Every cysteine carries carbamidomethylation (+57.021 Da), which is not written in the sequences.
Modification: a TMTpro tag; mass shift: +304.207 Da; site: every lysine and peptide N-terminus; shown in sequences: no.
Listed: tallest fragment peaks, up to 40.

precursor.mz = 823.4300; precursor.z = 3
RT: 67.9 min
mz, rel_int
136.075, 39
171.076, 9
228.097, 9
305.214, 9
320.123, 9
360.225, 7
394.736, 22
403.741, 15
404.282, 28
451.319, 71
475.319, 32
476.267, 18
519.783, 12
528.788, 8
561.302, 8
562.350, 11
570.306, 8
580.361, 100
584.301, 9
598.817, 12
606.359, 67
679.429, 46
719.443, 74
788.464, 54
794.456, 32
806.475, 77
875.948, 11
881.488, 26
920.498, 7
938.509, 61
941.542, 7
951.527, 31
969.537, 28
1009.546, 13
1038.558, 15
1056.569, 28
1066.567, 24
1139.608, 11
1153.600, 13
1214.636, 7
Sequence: VAMLSYSTGTSGAGSDVEK
ID confidence: 0.99
Other possibilities: -
Elemental formula: C93[13C]14H176N22[15N]4O37S
Monoisotopic mass: 2467.2762 Da
Precursor mass error: -3.2 ppm
Intensity explained: 85%
Bond coverage: 17 of 18
Measured neutral mass: 2467.268 Da
Identified fragments: imm Y = 136.075; cleaved tag = 305.214; b1 = 404.282; y1 = 451.319; b2 = 475.319; y2-H2O = 562.350; y2 = 580.361; b3 = 606.359; y3 = 679.429; b4 = 719.443; b5-H2O = 788.464; y4 = 794.456; b5 = 806.475; y5 = 881.488; y6-H2O = 920.498; y6 = 938.509; a6 = 941.542; b6-H2O = 951.527; b6 = 969.537; y7 = 1009.546; b7-H2O = 1038.558; b7 = 1056.569; y8 = 1066.567; b8-H2O = 1139.608; y9 = 1153.600; b9 = 1214.636

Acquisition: Cleavage enzyme: trypsin. Measurements were performed with Orbitrap Fusion Lumos as the instrument.